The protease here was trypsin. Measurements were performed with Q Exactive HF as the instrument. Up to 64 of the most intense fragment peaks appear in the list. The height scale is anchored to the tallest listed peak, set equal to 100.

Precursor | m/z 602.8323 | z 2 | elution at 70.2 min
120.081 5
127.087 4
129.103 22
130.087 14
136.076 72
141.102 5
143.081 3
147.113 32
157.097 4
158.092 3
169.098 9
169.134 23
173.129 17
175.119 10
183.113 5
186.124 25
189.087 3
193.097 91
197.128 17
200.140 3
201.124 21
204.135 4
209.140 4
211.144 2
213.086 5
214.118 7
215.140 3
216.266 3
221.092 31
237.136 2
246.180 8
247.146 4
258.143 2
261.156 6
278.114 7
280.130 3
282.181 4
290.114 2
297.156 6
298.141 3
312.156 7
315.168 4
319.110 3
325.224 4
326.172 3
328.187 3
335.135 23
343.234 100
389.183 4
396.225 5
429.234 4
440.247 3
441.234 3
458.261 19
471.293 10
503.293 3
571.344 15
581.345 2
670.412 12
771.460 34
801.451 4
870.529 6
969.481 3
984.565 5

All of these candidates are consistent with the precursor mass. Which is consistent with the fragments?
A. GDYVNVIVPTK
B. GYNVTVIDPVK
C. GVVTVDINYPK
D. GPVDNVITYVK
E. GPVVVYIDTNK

B, sequence GYNVTVIDPVK.

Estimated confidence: 0.99
What each peak is:
129.103	y1-H2O
130.087	y1-NH3
136.076	Y immonium
147.113	y1
169.134	int. PV-CO
173.129	int. VT-CO
183.113	int. VT-H2O
186.124	int. NV-CO
193.097	a2
197.128	int. PV
201.124	int. VT
213.086	int. DP
214.118	int. NV
221.092	b2
246.180	y2
278.114	int. YN
297.156	int. NVT-H2O
312.156	int. DPV
315.168	int. NVT
325.224	y3-H2O
326.172	int. IDP
328.187	int. VID
335.135	b3
343.234	y3
429.234	int. TVID
440.247	y4-H2O
441.234	y4-NH3
458.261	y4
571.344	y5
670.412	y6
771.460	y7
870.529	y8
984.565	y9